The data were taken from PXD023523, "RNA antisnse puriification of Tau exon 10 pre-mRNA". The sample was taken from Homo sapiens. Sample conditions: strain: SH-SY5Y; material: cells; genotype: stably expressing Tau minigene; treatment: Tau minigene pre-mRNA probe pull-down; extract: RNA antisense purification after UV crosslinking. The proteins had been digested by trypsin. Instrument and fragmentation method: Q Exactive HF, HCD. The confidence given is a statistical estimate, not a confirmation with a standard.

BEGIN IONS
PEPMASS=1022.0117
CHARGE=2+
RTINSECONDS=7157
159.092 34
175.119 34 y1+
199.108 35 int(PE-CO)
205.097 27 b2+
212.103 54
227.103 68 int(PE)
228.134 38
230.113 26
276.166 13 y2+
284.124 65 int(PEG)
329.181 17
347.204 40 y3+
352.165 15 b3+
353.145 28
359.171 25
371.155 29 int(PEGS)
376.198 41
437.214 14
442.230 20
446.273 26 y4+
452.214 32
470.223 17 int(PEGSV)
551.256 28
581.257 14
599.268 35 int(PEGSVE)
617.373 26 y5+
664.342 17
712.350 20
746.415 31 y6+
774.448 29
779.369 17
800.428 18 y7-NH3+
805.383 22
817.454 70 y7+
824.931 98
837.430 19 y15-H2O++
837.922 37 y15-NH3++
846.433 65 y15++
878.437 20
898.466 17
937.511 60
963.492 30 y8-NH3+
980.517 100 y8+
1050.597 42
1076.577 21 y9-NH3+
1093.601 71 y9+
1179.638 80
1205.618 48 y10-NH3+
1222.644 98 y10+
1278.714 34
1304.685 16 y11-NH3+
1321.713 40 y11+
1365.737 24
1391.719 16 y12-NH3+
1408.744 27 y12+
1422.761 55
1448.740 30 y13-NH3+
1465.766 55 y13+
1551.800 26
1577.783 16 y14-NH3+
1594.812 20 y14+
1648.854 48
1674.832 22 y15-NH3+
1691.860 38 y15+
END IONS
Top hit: FGFPEGSVELYAEK[+43.0058]VATR [probable]
Mods: carbamylation on K14 | Precursor error: -1.0 ppm | Matched intensity: 57% | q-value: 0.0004 | Protein: Small ribosomal subunit protein uS3 (RPS3, P23396) | Organism: Homo sapiens | Residues whose order the peaks leave open: F1-G2